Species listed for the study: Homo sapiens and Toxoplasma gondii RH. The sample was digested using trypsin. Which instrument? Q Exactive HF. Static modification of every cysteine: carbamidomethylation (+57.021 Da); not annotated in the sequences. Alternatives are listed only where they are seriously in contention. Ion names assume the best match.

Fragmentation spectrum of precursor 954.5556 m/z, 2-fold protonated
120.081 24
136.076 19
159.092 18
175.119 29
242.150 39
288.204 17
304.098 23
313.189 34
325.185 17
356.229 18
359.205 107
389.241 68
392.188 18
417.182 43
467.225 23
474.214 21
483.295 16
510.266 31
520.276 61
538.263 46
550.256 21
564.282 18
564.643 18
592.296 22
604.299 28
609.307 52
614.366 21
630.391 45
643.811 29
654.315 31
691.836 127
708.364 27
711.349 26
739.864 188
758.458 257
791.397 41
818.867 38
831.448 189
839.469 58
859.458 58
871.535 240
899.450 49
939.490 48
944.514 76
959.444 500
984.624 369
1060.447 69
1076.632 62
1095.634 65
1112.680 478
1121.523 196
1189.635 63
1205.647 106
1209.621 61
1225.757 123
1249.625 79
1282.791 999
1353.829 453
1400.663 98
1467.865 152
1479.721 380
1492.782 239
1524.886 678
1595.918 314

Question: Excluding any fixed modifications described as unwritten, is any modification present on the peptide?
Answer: No modification to report.

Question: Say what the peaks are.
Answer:
y1 +R 175.119
y2 +I 288.204
y5 +QLT 630.391
y6 +Q 758.458
y7 +L 871.535
y8 +L 984.624
y9 +Q 1112.680
y10 +L 1225.757
y11 +G 1282.791
y12 +A 1353.829
y13 +N 1467.865
y14 +G 1524.886
y15 +A 1595.918
b3 +AGL 242.150
b4 +A 313.189
y9-NH3 1095.634
b7-NH3 538.263
b8-NH3 609.307
int(QLLQ) 483.295

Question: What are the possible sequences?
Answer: {"AGLAAGNAGLQLLQQLTIR": "99%"}

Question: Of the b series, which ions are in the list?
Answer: b3 and b4.

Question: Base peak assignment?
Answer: For m/z 1282.791, the assignment is y11: the last 11 residues (GLQLLQQLTIR), charge 1+.